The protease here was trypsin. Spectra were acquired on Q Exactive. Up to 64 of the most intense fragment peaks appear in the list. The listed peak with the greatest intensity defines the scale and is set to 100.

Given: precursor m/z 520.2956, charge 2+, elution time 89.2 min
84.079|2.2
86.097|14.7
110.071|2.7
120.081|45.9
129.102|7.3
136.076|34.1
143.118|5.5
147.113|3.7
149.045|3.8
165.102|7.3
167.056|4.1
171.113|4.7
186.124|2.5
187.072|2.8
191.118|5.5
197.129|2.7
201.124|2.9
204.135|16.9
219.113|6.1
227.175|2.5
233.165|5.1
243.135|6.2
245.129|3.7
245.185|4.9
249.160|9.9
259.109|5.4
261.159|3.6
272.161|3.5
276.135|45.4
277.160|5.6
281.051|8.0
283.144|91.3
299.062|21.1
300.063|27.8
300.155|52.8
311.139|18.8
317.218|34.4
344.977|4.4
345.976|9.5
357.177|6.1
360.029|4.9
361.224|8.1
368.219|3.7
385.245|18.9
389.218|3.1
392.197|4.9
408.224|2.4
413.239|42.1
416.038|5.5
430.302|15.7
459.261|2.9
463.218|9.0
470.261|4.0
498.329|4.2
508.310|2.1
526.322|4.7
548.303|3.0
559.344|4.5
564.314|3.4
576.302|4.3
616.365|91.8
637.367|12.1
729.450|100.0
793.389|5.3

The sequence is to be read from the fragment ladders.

The 2+ precursor at m/z 520.2956 corresponds to a neutral mass of 1038.577 Da.

y ions read from the C-terminal end; the starting point is water plus a proton (19.018):
y1 147.113: +128.095 = K
y2 204.135: +57.022 = G
y3 317.218: +113.083 = L/I
y4 430.302: +113.084 = L/I
y5 559.344: +129.042 = E
y6 616.365: +57.021 = G
y7 729.450: +113.085 = L/I
Last y ion to MH+: 310.13 = a gap (could be F + Y, in either order)

So far the sequence reads <gap 310.13>LGELLGK, with masses in place of the unread parts. I and L are not distinguished.

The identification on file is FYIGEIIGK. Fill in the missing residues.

The gap of 310.13 is FY, calculated 310.132.
The peptide's calculated mass is 1038.575 Da.

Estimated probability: 99%
Peak identities:
84.079 → immonium K-NH3
86.097 → immonium L/I
120.081 → immonium F
129.102 → y1-H2O
136.076 → immonium Y
143.118 → IG-CO internal
147.113 → y1
171.113 → IG internal
186.124 → y2-H2O
187.072 → GE internal
204.135 → y2
227.175 → II internal
243.135 → EI internal
283.144 → a2
300.155 → IGE internal
311.139 → b2
317.218 → y3
413.239 → IGEI internal
430.302 → y4
463.218 → YIGE internal
559.344 → y5
616.365 → y6
729.450 → y7